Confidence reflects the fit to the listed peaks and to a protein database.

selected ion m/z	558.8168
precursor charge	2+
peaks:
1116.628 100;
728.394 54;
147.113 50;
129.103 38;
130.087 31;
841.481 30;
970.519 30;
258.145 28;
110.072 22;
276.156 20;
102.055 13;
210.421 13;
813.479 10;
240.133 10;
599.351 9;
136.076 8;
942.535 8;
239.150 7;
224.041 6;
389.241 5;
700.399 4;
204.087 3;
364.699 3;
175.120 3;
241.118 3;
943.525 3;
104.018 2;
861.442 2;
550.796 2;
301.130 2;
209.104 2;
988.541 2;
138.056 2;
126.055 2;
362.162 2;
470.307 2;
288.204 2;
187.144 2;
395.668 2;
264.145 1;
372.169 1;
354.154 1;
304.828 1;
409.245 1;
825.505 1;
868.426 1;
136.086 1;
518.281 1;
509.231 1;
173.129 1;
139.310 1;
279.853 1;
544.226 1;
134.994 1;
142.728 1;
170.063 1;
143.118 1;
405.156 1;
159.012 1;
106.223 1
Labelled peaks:
ion	m/z
y1 +K	147.11
y2 +E	276.16
y3 +I	389.24
y4 +E	518.28
y7 +LTE	861.44
b4	470.31
b5 +E	599.35
b6 +E	728.39
b6^2+	364.70
b7 +I	841.48
b8 +E	970.52
y1-H2O	129.10
y1-NH3	130.09
y2-H2O	258.15
b2-NH3	239.15
a6	700.40
a7	813.48
parent	1116.63
imm E	102.06
Leading candidate: VRLTEEIEK [secure]
Elemental formula: C48H85N13O17 | Monoisotopic mass: 1115.6186 Da | Mass error: +0.4 ppm | Intensity explained: 78% | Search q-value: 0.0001 | Measured neutral mass: 1115.619 Da | Stretches of unproven order: V1-R2, L3-T4

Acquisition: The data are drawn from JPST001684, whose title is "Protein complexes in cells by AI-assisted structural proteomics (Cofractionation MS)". The analysed material came from Bacillus subtilis subsp. subtilis str. 168. The sample: strain: 168. Proteins were cut into peptides with trypsin. Recorded on Q Exactive.